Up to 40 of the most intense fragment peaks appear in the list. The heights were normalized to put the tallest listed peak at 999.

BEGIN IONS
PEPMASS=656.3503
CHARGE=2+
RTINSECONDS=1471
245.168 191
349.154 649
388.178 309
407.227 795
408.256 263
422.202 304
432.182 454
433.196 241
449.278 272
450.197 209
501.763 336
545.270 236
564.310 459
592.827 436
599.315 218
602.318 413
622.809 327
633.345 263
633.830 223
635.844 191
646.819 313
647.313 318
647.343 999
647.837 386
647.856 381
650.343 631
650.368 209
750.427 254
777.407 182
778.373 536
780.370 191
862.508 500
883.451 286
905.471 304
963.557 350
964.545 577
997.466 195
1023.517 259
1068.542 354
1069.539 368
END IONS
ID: [Carbamidomethyl]-AGYTLVKDYPK - 45%; something unlisted - 55%
Ion assignments: 647.343 = p-H2O²⁺ | 407.227 = y3 | 349.154 = b3 | 650.343 = y5 | 862.508 = y7 | 432.182 = b4-H2O | 647.837 = p-NH3²⁺ | 1069.539 = b9 iso1 | 1068.542 = b9 | 963.557 = y8 | 422.202 = a4 | 905.471 = b8 | 545.270 = b5-H2O | 450.197 = b4

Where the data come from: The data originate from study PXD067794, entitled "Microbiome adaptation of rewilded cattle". Source species: Bos taurus. The study examines the gut microbiome of a herd of rewilded cattle foraging on forest plants, grasses and seaweeds, using metagenomics, metaproteomics and plant DNA sequencing. Faecal samples from one collection period were analysed by metaproteomics to see which forages are digested and how microbial functions look. The digesting enzyme was trypsin. Instrument for these spectra: timsTOF Pro.